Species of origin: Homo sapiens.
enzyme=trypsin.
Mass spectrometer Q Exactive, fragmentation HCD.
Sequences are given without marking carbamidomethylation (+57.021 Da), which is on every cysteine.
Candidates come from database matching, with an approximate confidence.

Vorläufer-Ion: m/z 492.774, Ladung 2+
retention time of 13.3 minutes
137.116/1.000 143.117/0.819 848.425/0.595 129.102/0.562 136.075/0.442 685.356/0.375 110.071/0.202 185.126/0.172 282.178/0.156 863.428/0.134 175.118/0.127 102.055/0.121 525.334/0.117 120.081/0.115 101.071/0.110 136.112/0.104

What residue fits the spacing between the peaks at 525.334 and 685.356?
Here the gap is 160.022, a match for cysteine (C) with carbamidomethylation with its residue mass of 160.031.

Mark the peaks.
Imm-Q = 101.071; Imm-Y = 136.075; y1+ = 185.126; y4+ = 525.334; y5+ = 685.356; y6+ = 848.425

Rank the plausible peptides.
K(+8.01)YCQVIR(+10.01)
Conf.: almost certain, 99%
Also possible: none found

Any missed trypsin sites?
It has none.

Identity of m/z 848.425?
m/z 848.425: y6+, the last 6 residues (YCQVIR), charge 1+.

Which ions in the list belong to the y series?
y1, y4, y5 and y6.